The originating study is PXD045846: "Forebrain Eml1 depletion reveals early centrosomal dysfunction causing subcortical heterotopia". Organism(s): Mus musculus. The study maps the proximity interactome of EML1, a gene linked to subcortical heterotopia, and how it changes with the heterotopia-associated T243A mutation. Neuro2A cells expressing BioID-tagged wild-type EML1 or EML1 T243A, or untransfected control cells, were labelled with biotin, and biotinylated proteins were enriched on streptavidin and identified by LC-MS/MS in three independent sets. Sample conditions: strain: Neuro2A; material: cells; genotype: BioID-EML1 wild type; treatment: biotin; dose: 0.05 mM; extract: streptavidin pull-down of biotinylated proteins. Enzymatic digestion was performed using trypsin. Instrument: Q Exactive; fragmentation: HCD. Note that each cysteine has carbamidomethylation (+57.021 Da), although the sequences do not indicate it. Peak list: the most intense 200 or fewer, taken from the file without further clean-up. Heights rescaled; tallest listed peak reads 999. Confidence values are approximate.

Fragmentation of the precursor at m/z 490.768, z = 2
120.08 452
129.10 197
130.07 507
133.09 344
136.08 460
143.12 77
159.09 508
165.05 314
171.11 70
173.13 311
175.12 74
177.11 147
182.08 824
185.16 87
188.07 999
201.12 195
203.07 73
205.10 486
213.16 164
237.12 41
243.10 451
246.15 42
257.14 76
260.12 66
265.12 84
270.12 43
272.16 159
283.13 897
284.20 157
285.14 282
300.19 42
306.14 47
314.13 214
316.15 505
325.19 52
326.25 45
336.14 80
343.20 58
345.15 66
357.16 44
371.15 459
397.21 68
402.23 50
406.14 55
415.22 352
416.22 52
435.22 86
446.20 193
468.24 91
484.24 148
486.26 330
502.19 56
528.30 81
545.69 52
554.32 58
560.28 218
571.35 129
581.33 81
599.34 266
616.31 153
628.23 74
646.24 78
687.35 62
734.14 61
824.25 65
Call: SDIVIAVTY
Confidence: almost certain, 99%
PTMs: none | Chemical formula: C45H73N9O15 | Monoisotopic mass: 979.5226 Da | Protein match: Methylcrotonoyl-CoA carboxylase subunit alpha, mitochondrial (Mccc1, Q99MR8) | Protein positions: 556-564 | Protein's organism: Mus musculus | Observed mass: 979.521 Da | Cleavage: one end was not made by the enzyme | Order not shown by the fragments: S1-D2
Peaks accounted for: 136.08 [immonium Y], 182.08 [y1], 203.07 [b2], 265.12 [y2-H2O], 272.16 [internal-AVT], 283.13 [y2], 284.20 [internal-VIA], 316.15 [b3], 326.25 [internal-IVI], 397.21 [b4-H2O], 415.22 [b4], 416.22 [b4 M+1], 435.22 [y4-H2O], 528.30 [b5], 571.35 [a6], 581.33 [b6-H2O], 599.34 [b6]